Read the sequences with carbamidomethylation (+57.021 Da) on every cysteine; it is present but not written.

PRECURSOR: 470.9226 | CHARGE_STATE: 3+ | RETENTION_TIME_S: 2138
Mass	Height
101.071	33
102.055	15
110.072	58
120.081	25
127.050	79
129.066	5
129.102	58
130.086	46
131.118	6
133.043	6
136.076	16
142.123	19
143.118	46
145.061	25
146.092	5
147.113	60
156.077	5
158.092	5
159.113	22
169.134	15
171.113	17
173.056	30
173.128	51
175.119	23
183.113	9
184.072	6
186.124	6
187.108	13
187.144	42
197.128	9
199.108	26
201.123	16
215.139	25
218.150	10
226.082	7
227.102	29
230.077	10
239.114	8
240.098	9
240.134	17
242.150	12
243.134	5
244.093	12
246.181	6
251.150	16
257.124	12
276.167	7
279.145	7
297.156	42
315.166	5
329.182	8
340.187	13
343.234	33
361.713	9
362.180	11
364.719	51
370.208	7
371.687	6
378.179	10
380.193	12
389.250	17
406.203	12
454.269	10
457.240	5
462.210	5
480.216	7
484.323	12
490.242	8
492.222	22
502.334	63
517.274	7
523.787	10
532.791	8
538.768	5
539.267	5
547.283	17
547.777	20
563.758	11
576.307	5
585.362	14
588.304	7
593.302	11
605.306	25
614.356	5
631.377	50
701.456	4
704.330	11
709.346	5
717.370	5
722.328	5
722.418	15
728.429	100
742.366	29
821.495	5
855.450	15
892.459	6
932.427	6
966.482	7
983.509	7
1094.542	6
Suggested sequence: VSIQQLHLNCAK (0.98)
Modified residues: only the fixed ones | Molecular formula: C60H103N19O18S | Matched intensity: 28% | Bonds covered: 9 of 11 | Observed mass: 1409.746 Da | Residues the ladder does not order: V1-S2, I3-Q4
Peak assignments: 101.071: imm(Q); 110.072: imm(H); 129.102: y1-18; 130.086: y1-17; 133.043: imm(C(cam)); 147.113: y1; 159.113: a2; 187.108: b2; 201.123: y2-17; 218.150: y2; 329.182: internal SIQ; 370.208: internal IQQ; 371.687: y6^2+; 378.179: y3; 457.240: internal SIQQ; 492.222: y4; 547.777: y9-17^2+; 588.304: b10-18^2+; 605.306: y5; 742.366: y6; 855.450: y7; 966.482: y8-17; 983.509: y8; 1094.542: y9-17
Probably mixed in: ITPELLTR [z=2] - 175.119: y1; 215.139: b2; 276.167: y2; 389.250: y3; 502.334: y4; 631.377: y5; 728.429: y6

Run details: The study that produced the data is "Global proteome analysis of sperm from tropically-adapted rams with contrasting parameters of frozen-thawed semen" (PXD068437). Species: Ovis aries. Recorded for this sample: strain: hair sheep. The proteins were cleaved with trypsin. Acquired on Q Exactive Plus.